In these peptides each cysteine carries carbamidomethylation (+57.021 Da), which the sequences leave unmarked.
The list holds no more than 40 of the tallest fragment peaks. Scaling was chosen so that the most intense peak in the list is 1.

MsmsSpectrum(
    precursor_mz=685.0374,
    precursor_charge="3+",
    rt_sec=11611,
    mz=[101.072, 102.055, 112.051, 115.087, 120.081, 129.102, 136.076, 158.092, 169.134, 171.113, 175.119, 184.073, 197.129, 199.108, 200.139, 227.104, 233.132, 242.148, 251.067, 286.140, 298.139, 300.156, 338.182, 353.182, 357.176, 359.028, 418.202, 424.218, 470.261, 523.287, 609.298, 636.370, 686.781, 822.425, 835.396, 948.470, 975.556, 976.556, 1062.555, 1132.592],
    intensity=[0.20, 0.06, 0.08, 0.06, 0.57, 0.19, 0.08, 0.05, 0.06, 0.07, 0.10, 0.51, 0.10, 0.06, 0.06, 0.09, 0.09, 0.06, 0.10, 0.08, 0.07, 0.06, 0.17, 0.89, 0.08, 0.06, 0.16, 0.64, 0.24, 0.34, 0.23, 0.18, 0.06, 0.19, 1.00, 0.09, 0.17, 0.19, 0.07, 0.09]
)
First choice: [Gln->pyro-Glu]-QLQAVLDAVAIIPEAAEYR
Certainty: 99%
Not ruled out: none close
Mods: cyclisation to pyroglutamate on the N-terminus; Chemical formula: C93H149N23O29; Error: +0.6 ppm; Bonds covered: 11 of 18; Protein's organism: Chlorella vulgaris; Neutral mass: 2052.090 Da; Residues whose order the peaks leave open: Q1-Q3, D7-A8, A10-I11, P13-E14, A15-E17
Ion assignments: 175.12: y1 | 338.18: y2 | 609.30: y5 | 835.40: y7 | 418.20: y7^2+ | 948.47: y8 | 1132.59: y10 | 353.18: b3 | 424.22: b4 | 523.29: b5 | 636.37: b6 | 822.43: b8 | 158.09: y1-NH3 | 197.13: a2 | 171.11: internal-AV | 199.11: internal-PE-CO | 227.10: internal-PE | 242.15: internal-LQ | 286.14: internal-DAV | 298.14: internal-PEA | 300.16: internal-LDA | 357.18: internal-DAVA | 101.07: imm Q | 102.06: imm E | 136.08: imm Y

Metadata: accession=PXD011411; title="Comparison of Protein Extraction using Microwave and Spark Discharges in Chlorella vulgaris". Sample: Chlorella vulgaris. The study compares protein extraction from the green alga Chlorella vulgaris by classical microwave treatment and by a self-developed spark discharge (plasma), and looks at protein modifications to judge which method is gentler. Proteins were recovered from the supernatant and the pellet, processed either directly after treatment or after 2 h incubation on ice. Sample conditions: material: whole cells; treatment: spark discharge; extract: pellet; time: directly processed. The proteins had been digested by trypsin. MS instrument: Q Exactive | fragmentation: HCD.